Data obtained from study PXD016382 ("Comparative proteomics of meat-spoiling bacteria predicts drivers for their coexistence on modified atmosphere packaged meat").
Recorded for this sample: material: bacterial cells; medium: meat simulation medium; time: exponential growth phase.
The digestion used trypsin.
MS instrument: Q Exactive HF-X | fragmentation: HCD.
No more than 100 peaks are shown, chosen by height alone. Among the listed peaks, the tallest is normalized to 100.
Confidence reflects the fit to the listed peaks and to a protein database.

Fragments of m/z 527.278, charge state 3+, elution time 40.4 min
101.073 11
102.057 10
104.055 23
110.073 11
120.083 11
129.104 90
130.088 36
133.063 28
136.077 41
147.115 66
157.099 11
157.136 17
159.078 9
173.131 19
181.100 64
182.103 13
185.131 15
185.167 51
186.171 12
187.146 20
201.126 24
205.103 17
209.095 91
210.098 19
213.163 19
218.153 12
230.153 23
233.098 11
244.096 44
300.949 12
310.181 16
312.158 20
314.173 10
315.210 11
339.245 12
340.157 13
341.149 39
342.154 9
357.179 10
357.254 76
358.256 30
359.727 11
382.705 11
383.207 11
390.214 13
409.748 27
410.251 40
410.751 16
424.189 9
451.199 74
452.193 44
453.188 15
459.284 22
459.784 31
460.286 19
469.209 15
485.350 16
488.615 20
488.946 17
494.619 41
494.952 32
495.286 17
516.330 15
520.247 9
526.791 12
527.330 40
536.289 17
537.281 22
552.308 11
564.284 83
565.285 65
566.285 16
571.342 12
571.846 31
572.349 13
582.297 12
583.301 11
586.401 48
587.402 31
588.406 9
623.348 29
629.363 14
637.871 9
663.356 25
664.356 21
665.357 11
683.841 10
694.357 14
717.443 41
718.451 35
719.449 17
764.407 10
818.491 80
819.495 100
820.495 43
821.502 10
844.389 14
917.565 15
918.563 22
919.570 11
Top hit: KASAAGEDNLAELYK
Confidence: 90%
Modifications: none | Formula: C68H110N18O25 | Matched intensity: 12% | Bond coverage: 5 of 14 | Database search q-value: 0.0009 | Protein: Small ribosomal subunit protein bS20 (rpsT, A0AB35G214) | Peptide ends: one end was not made by the enzyme | Order not shown by the fragments: K1-N9, E12-L13
Marked peaks:
147.12 y1
310.18 y2
552.31 y4
623.35 y5
844.39 b9
129.10 y1-H2O
130.09 y1-NH3
102.06 imm E
136.08 imm Y